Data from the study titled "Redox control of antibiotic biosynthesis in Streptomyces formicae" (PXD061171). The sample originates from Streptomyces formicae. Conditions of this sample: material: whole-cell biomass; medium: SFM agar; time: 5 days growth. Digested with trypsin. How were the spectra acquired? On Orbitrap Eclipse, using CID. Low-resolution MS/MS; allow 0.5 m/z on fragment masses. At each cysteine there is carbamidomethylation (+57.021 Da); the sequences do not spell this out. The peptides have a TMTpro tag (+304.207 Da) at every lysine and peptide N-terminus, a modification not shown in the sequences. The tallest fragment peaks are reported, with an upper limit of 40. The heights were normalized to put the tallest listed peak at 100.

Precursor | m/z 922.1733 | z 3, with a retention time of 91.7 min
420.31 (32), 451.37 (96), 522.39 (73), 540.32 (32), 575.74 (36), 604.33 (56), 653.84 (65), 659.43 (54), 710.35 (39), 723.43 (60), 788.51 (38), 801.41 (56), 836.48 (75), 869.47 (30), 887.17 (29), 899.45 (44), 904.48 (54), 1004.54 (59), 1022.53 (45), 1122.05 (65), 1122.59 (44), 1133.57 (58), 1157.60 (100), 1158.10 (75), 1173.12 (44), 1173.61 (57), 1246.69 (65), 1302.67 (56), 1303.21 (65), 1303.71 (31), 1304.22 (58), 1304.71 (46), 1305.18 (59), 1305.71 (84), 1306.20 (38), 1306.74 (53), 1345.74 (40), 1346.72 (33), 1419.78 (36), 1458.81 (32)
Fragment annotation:
  451.37 y1
  522.39 y2
  659.43 y3
  788.51 y4
  1004.54 y6
  1133.57 y7
  1246.69 y8
  1345.74 y9
  1458.81 y10
  1173.61 y20++
  420.31 b1
  723.43 b4
  836.48 b5
  1022.53 b7
  604.33 b10++
  653.84 b11++
  1419.78 b12
  710.35 b12++
  1122.05 b19++
  1157.60 b20++
  1346.72 y9 iso1
Shortlist: {"N[Deamidated]GFVLGEGAGVIVLESEEHAK": "fairly confident, 95%"}
PTMs: deamidation on N1
Elemental formula: C111[13C]14H200N26[15N]4O39
Calculated monoisotopic mass: 2763.4940 Da
Precursor error: +1.5 ppm
Share of listed intensity explained: 56%
Bond coverage: 14 of 20
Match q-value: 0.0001
From protein: 3-oxoacyl-[acyl-carrier-protein] synthase 2 (KY5_2468, A0A291Q7I7)
Location: 234-254
Taxon: Streptomyces formicae
Precursor neutral mass: 2763.498 Da